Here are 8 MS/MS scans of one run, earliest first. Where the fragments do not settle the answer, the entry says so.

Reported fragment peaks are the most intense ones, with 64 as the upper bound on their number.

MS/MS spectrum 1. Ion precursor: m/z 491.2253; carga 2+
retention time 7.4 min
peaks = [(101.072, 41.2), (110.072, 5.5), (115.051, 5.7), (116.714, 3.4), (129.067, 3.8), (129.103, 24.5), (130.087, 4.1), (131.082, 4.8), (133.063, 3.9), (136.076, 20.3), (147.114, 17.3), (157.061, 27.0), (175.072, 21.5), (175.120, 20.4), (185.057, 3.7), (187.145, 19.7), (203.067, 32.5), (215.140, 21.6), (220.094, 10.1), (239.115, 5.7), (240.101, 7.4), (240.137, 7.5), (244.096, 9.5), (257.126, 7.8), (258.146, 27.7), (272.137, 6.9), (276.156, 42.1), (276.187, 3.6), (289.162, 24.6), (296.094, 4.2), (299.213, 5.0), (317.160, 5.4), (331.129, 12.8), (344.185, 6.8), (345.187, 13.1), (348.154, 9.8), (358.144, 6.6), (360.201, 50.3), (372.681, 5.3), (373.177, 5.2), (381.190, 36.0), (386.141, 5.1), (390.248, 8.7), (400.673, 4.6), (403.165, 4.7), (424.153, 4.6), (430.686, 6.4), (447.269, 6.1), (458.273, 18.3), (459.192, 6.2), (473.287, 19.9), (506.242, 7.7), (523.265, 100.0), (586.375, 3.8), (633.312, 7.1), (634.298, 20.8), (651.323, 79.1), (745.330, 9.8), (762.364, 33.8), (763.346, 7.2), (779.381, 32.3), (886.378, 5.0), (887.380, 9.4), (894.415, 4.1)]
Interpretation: SDQQYANR
Probability: 99%
Precursor error: +5.0 ppm
Marked peaks: y1 (175.120), y2 (289.162), y3 (360.201), y4 (523.265), y5 (651.323), y6 (779.381), y7 (894.415), b2 (203.067), b3 (331.129), b4 (459.192), y2-NH3 (272.137), y4-NH3 (506.242), y5-NH3 (634.298), y6-NH3 (762.364), b2-H2O (185.057), a2 (175.072), int(DQ) (244.096), int(QQ) (257.126), immonium Q (101.072), immonium Y (136.076)

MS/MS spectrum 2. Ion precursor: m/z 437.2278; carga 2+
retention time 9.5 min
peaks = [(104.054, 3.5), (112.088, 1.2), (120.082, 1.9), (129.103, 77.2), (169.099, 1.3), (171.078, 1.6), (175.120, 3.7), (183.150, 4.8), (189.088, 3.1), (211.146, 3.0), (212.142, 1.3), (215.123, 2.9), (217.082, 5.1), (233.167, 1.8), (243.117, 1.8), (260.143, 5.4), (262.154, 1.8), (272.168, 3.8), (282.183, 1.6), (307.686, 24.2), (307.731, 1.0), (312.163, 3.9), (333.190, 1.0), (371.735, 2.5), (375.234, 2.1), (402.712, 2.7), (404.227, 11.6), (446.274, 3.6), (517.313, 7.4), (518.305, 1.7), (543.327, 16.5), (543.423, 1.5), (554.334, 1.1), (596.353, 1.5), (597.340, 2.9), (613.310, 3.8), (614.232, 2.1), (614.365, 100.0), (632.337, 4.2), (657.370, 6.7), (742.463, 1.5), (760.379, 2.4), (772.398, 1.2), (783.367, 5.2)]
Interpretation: TDNPAISR
Probability: 90%
Precursor error: +6.7 ppm
Marked peaks: y1 (175.120), y2 (262.154), y3 (375.234), y4 (446.274), y5 (543.327), y5²⁺ (272.168), y6 (657.370), y7 (772.398), b2 (217.082), y4-NH3²⁺ (215.123), a2 (189.088), immonium R-NH3 (112.088)

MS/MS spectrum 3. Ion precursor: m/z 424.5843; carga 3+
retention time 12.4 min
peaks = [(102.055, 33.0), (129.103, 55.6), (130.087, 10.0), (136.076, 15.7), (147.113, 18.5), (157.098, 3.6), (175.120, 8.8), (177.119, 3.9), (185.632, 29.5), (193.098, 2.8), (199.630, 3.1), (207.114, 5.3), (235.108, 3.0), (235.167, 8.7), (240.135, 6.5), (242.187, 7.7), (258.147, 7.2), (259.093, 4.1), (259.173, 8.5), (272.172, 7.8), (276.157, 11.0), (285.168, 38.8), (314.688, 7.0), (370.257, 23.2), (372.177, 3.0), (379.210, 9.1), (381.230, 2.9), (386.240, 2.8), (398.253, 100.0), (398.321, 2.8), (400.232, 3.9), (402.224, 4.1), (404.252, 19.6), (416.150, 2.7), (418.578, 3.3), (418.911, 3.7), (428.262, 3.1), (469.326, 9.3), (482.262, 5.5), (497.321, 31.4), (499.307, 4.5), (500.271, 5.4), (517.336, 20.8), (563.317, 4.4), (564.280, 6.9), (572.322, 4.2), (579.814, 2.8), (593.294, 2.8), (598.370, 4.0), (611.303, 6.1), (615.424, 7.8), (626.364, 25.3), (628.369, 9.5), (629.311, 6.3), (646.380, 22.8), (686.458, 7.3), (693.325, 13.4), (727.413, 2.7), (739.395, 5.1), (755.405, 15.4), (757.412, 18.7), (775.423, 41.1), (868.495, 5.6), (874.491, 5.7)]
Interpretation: RQIVEELKEK
Probability: 99%
Precursor error: +5.2 ppm
Marked peaks: y1 (147.113), y2 (276.157), y3 (404.252), y4 (517.336), y4²⁺ (259.173), y5 (646.380), y6 (775.423), y7 (874.491), b2 (285.168), b3 (398.253), b3²⁺ (199.630), b4 (497.321), b5 (626.364), b6 (755.405), b7 (868.495), b9²⁺ (563.317), y1-H2O (129.103), y1-NH3 (130.087), y2-H2O (258.147), y3-H2O (386.240), y5-H2O (628.369), y5-H2O²⁺ (314.688), y6-H2O (757.412), y6-H2O²⁺ (379.210), b3-NH3 (381.230), a3 (370.257), a4 (469.326), a5 (598.370), a6 (727.413), p-H2O³⁺ (418.578), p-NH3³⁺ (418.911), int(LK) (242.187), int(EE) (259.093), int(EEL) (372.177), int(EELK) (500.271), immonium E (102.055)

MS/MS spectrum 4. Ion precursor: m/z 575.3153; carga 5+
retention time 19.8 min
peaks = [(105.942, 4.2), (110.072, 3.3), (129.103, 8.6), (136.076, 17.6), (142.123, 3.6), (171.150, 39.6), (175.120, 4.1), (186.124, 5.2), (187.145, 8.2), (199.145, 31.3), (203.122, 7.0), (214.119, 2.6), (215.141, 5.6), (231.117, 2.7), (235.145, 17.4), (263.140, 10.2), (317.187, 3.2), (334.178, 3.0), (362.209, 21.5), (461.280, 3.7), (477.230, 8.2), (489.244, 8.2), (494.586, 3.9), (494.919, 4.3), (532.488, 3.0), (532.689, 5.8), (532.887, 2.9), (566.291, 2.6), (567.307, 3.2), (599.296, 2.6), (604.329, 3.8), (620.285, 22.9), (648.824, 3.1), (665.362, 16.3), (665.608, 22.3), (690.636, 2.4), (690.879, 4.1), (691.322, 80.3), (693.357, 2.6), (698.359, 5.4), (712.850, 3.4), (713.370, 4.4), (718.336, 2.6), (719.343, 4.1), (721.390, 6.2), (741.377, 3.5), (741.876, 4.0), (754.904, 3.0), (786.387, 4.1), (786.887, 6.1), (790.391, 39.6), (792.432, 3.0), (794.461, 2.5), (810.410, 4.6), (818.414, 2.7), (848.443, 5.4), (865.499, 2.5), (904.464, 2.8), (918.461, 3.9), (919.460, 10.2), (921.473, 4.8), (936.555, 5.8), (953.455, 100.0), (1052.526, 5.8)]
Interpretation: ITPAGLRESHPHDVVITKEAPNYSLK
Probability: 60%
Marked peaks: y6 (721.390), y7 (792.432), y8 (921.473), y16³⁺ (604.329), y24⁵⁺ (532.488), b2 (215.141), y1-H2O (129.103), y8-NH3 (904.464), y10-NH3²⁺ (567.307), a2 (187.145), immonium H (110.072), immonium Y (136.076), y24⁵⁺ iso1 (532.689), y24⁵⁺ iso2 (532.887)
Further peaks fit a co-eluting peptide: VVYVAMNAER, 2+, precursor 576.30. Ions: y1 (175.120), b2 (199.145), b3 (362.209), b4 (461.280), y4 (489.244), y5 (620.285), y6 (691.322), y7 (790.391), b8 (848.443), y8 (953.455), y9 (1052.526)

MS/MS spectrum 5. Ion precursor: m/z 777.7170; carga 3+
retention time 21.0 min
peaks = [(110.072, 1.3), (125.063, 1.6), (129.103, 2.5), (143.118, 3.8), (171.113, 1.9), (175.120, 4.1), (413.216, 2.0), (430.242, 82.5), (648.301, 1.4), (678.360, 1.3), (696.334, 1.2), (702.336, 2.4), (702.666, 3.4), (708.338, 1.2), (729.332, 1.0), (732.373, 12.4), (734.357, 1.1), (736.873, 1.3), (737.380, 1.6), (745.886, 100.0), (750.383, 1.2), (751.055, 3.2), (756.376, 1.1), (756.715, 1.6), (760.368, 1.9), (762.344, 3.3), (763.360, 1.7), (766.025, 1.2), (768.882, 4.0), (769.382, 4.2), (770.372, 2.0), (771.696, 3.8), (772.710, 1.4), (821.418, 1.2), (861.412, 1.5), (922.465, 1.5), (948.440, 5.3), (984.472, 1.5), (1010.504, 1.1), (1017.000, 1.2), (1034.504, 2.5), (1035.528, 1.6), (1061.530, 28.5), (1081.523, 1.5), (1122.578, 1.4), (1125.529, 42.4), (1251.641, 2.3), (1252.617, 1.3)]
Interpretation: AVEFAKKEGM(ox)YISVNAEDASR
Probability: 90%
Precursor error: +3.4 ppm
Marked peaks: y1 (175.120), y6 (648.301), y7 (762.344), y8 (861.412), y9 (948.440), y10 (1061.530), b2 (171.113), b11-H2O (1252.617), a2 (143.118)
Further peaks fit a co-eluting peptide: M(ox)RESLTIYDPASR, 2+, precursor 777.89. Ions: y4 (430.242), y6 (708.338), b6 (734.357), y7 (821.418), y8 (922.465), b8 (1010.504), b9 (1125.529)

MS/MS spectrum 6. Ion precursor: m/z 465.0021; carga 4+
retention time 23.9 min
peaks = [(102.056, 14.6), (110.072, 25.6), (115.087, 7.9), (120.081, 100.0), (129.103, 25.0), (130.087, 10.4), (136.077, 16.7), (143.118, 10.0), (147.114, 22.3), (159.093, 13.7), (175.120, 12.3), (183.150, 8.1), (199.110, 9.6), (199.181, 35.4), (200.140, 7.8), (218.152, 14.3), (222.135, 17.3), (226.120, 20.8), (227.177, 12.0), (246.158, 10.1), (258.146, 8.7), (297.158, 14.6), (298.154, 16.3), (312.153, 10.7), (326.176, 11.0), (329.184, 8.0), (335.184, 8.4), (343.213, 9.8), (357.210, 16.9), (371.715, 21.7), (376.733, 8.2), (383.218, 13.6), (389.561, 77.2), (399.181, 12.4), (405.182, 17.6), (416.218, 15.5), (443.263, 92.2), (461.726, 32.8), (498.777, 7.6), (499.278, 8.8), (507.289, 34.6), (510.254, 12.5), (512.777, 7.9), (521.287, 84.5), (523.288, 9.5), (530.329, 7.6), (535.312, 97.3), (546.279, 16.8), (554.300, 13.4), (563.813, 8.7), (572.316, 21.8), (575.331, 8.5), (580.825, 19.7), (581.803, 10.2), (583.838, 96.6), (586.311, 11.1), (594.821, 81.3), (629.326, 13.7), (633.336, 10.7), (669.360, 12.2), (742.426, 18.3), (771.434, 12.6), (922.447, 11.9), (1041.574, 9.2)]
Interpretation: FNHLYRPIFPEPQAK
Probability: 99%
Precursor error: +3.2 ppm
Marked peaks: y1 (147.114), y2 (218.152), y4 (443.263), y4²⁺ (222.135), y6 (669.360), y6²⁺ (335.184), b3 (399.181), b6²⁺ (416.218), b8 (1041.574), b8²⁺ (521.287), b9²⁺ (594.821), y1-H2O (129.103), y1-NH3 (130.087), y2-H2O (200.140), y3-NH3 (329.184), y5-H2O (554.300), y6-H2O²⁺ (326.176), b8-NH3²⁺ (512.777), b9-NH3²⁺ (586.311), int(PQA) (297.158), immonium E (102.056), immonium H (110.072), immonium F (120.081), immonium Y (136.077)

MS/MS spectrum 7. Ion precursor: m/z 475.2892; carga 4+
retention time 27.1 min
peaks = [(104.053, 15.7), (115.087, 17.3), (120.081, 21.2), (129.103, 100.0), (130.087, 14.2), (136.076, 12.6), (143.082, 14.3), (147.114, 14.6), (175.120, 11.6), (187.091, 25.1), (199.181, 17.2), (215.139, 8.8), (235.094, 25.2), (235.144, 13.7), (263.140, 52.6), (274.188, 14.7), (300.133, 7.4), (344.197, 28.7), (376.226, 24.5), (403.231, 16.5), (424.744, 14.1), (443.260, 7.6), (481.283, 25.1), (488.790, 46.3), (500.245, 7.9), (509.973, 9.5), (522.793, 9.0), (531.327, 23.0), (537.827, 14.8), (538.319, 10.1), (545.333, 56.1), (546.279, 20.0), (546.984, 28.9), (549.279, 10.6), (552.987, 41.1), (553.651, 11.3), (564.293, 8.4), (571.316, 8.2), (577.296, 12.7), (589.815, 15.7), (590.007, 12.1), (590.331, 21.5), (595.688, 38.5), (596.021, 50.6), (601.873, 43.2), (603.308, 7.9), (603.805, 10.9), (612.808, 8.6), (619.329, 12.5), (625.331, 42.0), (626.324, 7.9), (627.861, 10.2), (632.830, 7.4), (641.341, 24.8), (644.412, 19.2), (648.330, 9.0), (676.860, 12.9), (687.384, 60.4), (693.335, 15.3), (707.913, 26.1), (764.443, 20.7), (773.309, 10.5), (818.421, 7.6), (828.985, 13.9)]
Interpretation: LKELQERFPLLKEVR
Probability: 99%
Precursor error: +6.7 ppm
Marked peaks: y1 (175.120), y2 (274.188), y3 (403.231), y4 (531.327), y5 (644.412), y11²⁺ (707.913), y12³⁺ (509.973), y13²⁺ (828.985), y13³⁺ (552.987), y14³⁺ (595.688), b8²⁺ (522.793), b9²⁺ (571.316), b10²⁺ (627.861), immonium F (120.081), y14³⁺ iso1 (596.021)

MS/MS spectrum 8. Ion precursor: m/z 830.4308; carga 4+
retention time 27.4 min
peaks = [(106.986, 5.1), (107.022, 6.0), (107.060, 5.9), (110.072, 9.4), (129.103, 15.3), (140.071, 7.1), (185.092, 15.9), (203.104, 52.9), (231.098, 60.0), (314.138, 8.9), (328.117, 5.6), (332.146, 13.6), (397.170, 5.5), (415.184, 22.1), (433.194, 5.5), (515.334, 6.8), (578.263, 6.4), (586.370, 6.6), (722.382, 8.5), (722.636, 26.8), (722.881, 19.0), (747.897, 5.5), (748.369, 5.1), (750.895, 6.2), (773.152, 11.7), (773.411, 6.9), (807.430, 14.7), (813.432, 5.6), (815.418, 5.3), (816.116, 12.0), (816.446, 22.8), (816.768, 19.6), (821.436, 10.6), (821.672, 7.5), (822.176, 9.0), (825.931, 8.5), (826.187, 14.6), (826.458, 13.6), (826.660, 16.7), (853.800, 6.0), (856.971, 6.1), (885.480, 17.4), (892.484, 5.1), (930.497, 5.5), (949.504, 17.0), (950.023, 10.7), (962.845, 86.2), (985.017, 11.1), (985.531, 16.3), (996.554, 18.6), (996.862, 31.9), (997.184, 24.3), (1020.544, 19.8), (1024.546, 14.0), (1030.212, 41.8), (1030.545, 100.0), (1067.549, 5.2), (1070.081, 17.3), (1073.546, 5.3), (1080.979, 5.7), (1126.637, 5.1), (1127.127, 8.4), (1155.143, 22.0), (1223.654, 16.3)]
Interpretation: TETTPDDIHGIVAAQGVLTSRGGMTSHAAVVAR
Probability: 99%
Precursor error: +4.7 ppm
Marked peaks: y5 (515.334), y6 (586.370), y15²⁺ (750.895), y16²⁺ (807.430), y17²⁺ (856.971), y18²⁺ (885.480), y19²⁺ (949.504), y20²⁺ (985.017), y21²⁺ (1020.544), y22²⁺ (1070.081), y23²⁺ (1126.637), y24²⁺ (1155.143), y25²⁺ (1223.654), y25³⁺ (816.116), y26³⁺ (853.800), y28³⁺ (930.497), y29³⁺ (962.845), y31³⁺ (1030.212), b2 (231.098), b3 (332.146), b4 (433.194), y10-H2O (1024.546), b3-H2O (314.138), b4-H2O (415.184), b21-NH3²⁺ (1073.546), a2 (203.104), p-H2O⁴⁺ (825.931), int(PDD) (328.117), int(PDDIH) (578.263), immonium H (110.072), y25³⁺ iso1 (816.446), p-H2O⁴⁺ iso1 (826.187), y31³⁺ iso1 (1030.545)

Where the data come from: Organism: Desulfofundulus sp. TPOSR. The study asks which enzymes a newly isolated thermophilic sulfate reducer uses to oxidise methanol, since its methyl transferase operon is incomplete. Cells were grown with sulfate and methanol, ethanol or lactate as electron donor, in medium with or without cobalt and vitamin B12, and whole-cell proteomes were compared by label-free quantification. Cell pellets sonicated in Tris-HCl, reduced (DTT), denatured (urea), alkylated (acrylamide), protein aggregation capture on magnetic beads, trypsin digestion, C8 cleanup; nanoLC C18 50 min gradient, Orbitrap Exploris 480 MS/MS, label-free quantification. The sample: strain: TPOSR (DSM 110707); genome: GCF_011393055.1; material: cells; treatment: lactate (20 mM) as electron donor; time: mid-exponential phase. Protein digestion was performed with trypsin. Data were collected with HCD fragmentation on Orbitrap Exploris 480.